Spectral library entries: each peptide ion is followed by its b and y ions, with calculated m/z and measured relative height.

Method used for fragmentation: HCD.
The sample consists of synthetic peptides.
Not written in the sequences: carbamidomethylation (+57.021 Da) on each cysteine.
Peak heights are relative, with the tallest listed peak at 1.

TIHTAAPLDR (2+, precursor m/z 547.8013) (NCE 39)
175.119;1.00 [y1]
215.139;0.14 [b2]
352.198;0.15 [b3]
440.735;0.09 [y8++]
500.283;0.11 [y4]
571.320;0.14 [y5]
642.357;0.37 [y6]
743.405;0.64 [y7]
880.464;0.15 [y8]

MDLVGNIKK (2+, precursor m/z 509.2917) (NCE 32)
147.113;0.13 [y1]
247.075;0.92 [b2]
275.208;0.21 [y2]
329.716;0.03 [y6++]
360.159;0.48 [b3]
386.258;0.14 [y7++]
388.292;0.05 [y3]
443.771;0.08 [y8++]
459.227;0.03 [b4]
502.335;0.05 [y4]
516.249;0.01 [b5]
559.356;1.00 [y5]
630.292;0.02 [b6]
658.425;0.75 [y6]
743.376;0.02 [b7]
771.509;0.61 [y7]
886.536;0.66 [y8]

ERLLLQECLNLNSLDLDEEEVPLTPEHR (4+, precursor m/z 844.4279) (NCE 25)
175.119;0.05 [y1]
286.151;0.03 [b2]
320.164;0.02 [y5++]
377.235;0.03 [b6++]
399.235;0.02 [b3]
425.233;0.29 [y7++]
441.756;0.04 [b7++]
474.767;0.03 [y8++]
512.319;0.11 [b4]
521.771;0.08 [b8++]
538.273;0.29 [y4]
578.313;0.04 [b9++]
603.809;0.02 [y10++]
625.403;0.19 [b5]
635.335;0.11 [b10++]
639.321;0.14 [y5]
668.331;0.01 [y11++]
691.877;0.17 [b11++]
725.844;0.02 [y12++]
748.898;0.02 [b12++]
752.405;0.05 [y6]
753.462;0.15 [b6]
778.392;0.01 [y20+++]
782.386;0.05 [y13++]
792.414;0.05 [b13++]
839.900;0.12 [y14++]
849.458;1.00 [y7]
882.504;0.14 [b7]
896.442;0.09 [y15++]
906.470;0.02 [b15++]
939.958;0.13 [y16++]
948.526;0.07 [y8]
996.979;0.25 [y17++]
1020.525;0.02 [b17++]
1042.535;0.11 [b8]
1053.521;0.10 [y18++]
1067.531;0.01 [b27+++]
1077.569;0.06 [y9]
1085.046;0.02 [b18++]
1110.543;0.17 [y19++]
1149.568;0.03 [b19++]
1155.619;0.09 [b9]
1167.085;0.05 [y20++]
1206.611;0.05 [y10]
1214.089;0.01 [b20++]
1247.100;0.03 [y21++]
1269.662;0.09 [b10]
1311.621;0.01 [y22++]
1312.150;0.02 [b22++]
1335.654;0.03 [y11]
1382.746;0.04 [b11]
1450.681;0.03 [y12]
1496.789;0.02 [b12]
1563.765;0.01 [y13]
1678.792;0.01 [y14]

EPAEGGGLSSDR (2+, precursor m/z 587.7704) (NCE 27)
175.119;0.06 [y1]
227.103;0.02 [b2]
290.146;0.03 [y2]
298.140;0.02 [b3]
317.661;0.01 [y6++]
374.683;0.01 [y8++]
377.178;0.14 [y3]
427.182;0.02 [b4]
439.204;0.04 [y9++]
464.210;0.37 [y4]
474.723;0.09 [y10++]
484.204;0.01 [b5]
523.249;0.19 [y11++]
577.294;0.10 [y5]
634.315;0.20 [y6]
691.337;0.30 [y7]
748.358;1.00 [y8]
877.401;0.19 [y9]
948.438;0.17 [y10]
1000.422;0.01 [b11]
1045.491;0.01 [y11]

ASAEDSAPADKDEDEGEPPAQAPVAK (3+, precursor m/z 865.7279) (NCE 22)
147.113;0.01 [y1]
159.076;0.01 [b2]
218.150;0.01 [y2]
230.114;0.01 [b3]
317.218;0.01 [y3]
359.156;0.02 [b4]
391.232;0.01 [y8++]
414.271;0.03 [y4]
439.758;1.00 [y9++]
474.183;0.03 [b5]
485.308;0.02 [y5]
504.280;0.01 [y10++]
532.790;0.01 [y11++]
561.215;0.02 [b6]
597.312;0.01 [y12++]
613.367;0.01 [y6]
632.252;0.06 [b7]
644.270;0.01 [b13++]
684.404;0.01 [y7]
701.784;0.02 [b14++]
729.305;0.01 [b8]
766.305;0.03 [b15++]
781.457;0.07 [y8]
794.816;0.04 [b16++]
800.342;0.01 [b9]
840.907;0.01 [y16++]
859.337;0.20 [b17++]
878.509;0.37 [y9]
898.421;0.01 [y17++]
907.864;0.02 [b18++]
915.369;0.01 [b10]
933.939;0.01 [y18++]
982.466;0.12 [y19++]
991.909;0.01 [b20++]
1007.552;0.01 [y10]
1017.984;0.02 [y20++]
1043.464;0.01 [b11]
1055.938;0.01 [b21++]
1061.500;0.03 [y21++]
1064.573;0.03 [y11]
1091.456;0.01 [b22++]
1119.014;0.03 [y22++]
1183.535;0.02 [y23++]
1193.616;0.01 [y12]
1219.054;0.01 [y24++]
1287.534;0.01 [b13]
1308.643;0.01 [y13]
1402.560;0.01 [b14]
1531.603;0.01 [b15]
1588.625;0.01 [b16]
1717.667;0.09 [b17]